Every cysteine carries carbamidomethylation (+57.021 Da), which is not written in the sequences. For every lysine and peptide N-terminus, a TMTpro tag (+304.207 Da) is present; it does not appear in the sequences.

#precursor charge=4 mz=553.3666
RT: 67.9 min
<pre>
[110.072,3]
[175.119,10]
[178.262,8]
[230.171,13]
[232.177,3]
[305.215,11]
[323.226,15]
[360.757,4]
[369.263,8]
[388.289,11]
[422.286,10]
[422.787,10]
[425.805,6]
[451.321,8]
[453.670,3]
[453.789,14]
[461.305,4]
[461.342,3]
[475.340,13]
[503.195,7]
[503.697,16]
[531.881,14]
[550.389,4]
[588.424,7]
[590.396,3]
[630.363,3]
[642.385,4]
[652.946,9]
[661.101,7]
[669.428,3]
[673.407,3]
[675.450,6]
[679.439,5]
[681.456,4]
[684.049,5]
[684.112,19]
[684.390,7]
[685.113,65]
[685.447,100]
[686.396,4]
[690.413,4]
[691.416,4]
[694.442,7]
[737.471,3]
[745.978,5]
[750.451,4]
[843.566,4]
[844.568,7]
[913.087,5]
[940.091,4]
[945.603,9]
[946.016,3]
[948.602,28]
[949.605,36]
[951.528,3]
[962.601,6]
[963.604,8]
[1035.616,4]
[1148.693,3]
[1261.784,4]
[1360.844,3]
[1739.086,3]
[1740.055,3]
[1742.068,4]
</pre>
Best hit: KLVILEGELKR [very strong, 99%]
Calculated mass: 2209.4344 Da
Precursor error: +1.3 ppm
Intensity explained: 20%
Cleavages seen: 9 of 10
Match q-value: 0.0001
Source protein: Tropomyosin alpha-4 chain (Tpm4, Q6IRU2)
Protein positions: 132-142
Observed mass: 2209.437 Da
Peak labels:
<pre>
[110.072,3] ?
[175.119,10] y1
[178.262,8] ?
[230.171,13] ?
[232.177,3] ?
[305.215,11] whole tag
[323.226,15] ?
[360.757,4] y3²⁺
[369.263,8] b1²⁺
[388.289,11] ?
[422.286,10] ?
[422.787,10] ?
[425.805,6] b2²⁺
[451.321,8] ?
[453.670,3] ?
[453.789,14] y5²⁺
[461.305,4] ?
[461.342,3] ?
[475.340,13] b3²⁺
[503.195,7] ?
[503.697,16] ?
[531.881,14] b4²⁺
[550.389,4] ?
[588.424,7] b5²⁺
[590.396,3] y2-NH3
[630.363,3] ?
[642.385,4] ?
[652.946,9] b6²⁺
[661.101,7] ?
[669.428,3] ?
[673.407,3] ?
[675.450,6] ?
[679.439,5] ?
[681.456,4] b7²⁺
[684.049,5] ?
[684.112,19] ?
[684.390,7] ?
[685.113,65] ?
[685.447,100] ?
[686.396,4] ?
[690.413,4] ?
[691.416,4] ?
[694.442,7] ?
[737.471,3] y10²⁺
[745.978,5] b8²⁺
[750.451,4] ?
[843.566,4] ?
[844.568,7] ?
[913.087,5] ?
[940.091,4] ?
[945.603,9] ?
[946.016,3] ?
[948.602,28] ?
[949.605,36] ?
[951.528,3] ?
[962.601,6] ?
[963.604,8] ?
[1035.616,4] y6
[1148.693,3] y7
[1261.784,4] y8
[1360.844,3] y9
[1739.086,3] ?
[1740.055,3] ?
[1742.068,4] ?
</pre>

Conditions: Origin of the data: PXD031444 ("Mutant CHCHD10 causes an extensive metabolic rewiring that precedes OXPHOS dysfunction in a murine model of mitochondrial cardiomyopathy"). The sample was obtained from Mus musculus. Sample details: material: heart. Digestion was done with trypsin. Spectra were recorded on Orbitrap Fusion Lumos using HCD fragmentation.